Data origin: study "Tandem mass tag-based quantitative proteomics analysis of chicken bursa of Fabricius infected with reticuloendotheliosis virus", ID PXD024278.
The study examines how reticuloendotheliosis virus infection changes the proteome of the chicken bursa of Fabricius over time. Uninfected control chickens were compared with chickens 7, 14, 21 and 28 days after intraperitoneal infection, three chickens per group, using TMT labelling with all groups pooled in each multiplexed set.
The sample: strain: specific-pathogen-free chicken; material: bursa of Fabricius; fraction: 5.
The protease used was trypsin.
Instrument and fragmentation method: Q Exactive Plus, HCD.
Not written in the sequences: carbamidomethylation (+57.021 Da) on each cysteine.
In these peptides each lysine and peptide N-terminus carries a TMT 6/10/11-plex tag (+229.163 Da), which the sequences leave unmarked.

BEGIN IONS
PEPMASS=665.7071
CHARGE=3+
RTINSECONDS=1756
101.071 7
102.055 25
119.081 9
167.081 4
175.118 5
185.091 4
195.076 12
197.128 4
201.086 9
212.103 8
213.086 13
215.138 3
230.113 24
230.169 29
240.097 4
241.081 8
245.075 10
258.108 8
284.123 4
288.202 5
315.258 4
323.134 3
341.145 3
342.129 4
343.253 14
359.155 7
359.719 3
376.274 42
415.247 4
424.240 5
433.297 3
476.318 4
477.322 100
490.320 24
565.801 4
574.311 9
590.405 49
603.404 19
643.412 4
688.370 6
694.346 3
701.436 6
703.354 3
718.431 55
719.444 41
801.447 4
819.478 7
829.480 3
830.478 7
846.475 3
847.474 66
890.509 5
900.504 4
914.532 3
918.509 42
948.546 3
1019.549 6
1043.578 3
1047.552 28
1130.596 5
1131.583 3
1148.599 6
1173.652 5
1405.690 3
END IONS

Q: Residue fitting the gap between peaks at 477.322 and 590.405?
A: Here the gap is 113.083, a match for leucine or isoleucine (L/I) with its residue mass of 113.084.

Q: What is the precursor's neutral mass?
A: It comes to 1994.099 Da, via (m/z − 1.00728) × 3.

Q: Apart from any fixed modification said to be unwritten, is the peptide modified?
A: No modification to report.

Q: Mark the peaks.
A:
  376.27 y(1) +K
  477.32 y(2) +T
  590.41 y(3) +I
  719.44 y(4) +E
  948.55 y(6) +TQ
  343.25 b(1) +L
  490.32 b(2) +F
  603.40 b(3) +L
  718.43 b(4) +D
  847.47 b(5) +E
  918.51 b(6) +A
  1047.55 b(7) +E
  1148.60 b(8) +T
  1405.69 b(10) +QE
  701.44 y(4)-H2O
  830.48 y(5)-NH3
  415.25 y(5)-H2O^2
  900.50 b(6)-H2O
  1130.60 b(8)-H2O
  315.26 a(1)
  819.48 a(5)
  890.51 a(6)
  197.13 int. IT-H2O
  201.09 int. EA
  212.10 int. TQ-H2O
  215.14 int. IT
  230.11 int. TQ
  240.10 int. QE-H2O
  245.08 int. DE
  258.11 int. QE
  341.15 int. ETQ-H2O
  359.16 int. ETQ
  101.07 imm. Q
  102.06 imm. E
  230.17 tag ion

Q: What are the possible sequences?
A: LFLDEAETQEITK
Assignment confidence: 0.99

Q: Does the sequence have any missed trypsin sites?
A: Missed cleavages: none.